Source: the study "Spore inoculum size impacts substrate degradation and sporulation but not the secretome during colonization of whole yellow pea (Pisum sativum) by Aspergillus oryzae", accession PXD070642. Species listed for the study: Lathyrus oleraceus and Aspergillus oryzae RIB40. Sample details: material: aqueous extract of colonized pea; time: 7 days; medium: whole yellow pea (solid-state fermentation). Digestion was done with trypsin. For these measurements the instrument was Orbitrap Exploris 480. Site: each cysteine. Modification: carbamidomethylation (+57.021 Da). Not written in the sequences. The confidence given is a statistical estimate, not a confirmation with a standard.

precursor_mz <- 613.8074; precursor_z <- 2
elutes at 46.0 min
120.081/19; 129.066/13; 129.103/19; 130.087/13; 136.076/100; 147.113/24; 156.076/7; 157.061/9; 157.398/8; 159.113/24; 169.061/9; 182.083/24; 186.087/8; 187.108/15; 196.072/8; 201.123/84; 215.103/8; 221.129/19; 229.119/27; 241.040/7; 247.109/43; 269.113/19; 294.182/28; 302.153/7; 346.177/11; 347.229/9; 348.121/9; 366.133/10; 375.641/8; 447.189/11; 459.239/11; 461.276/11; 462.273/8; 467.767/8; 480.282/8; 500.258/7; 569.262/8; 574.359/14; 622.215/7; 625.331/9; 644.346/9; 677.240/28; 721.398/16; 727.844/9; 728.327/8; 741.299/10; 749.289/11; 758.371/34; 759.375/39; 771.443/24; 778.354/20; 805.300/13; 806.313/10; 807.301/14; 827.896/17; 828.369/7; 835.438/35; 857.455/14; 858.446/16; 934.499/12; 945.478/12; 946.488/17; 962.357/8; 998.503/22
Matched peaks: [(147.113, "y1 +K"), (347.229, "y3 +TV"), (461.276, "y4 +N"), (574.359, "y5 +I"), (721.398, "y6 +M[Oxidation]"), (835.438, "y7 +N"), (998.503, "y8 +Y"), (229.119, "b2 +DL"), (129.103, "y1-H2O"), (130.087, "y1-NH3"), (771.443, "y7-CH4SO"), (934.499, "y8-CH4SO"), (201.123, "a2"), (136.076, "immonium Y")]
Proposed sequence: DLYNM[Oxidation]INTVK
Confidence in the match: 99%
Alternative assignments: none close
PTMs: oxidation on M5
Formula: C53H87N13O18S
Calculated monoisotopic mass: 1225.6013 Da
Intensity explained: 37%
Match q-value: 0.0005
Specificity: one end was not made by the enzyme
Order not shown by the fragments: D1-L2, T8-V9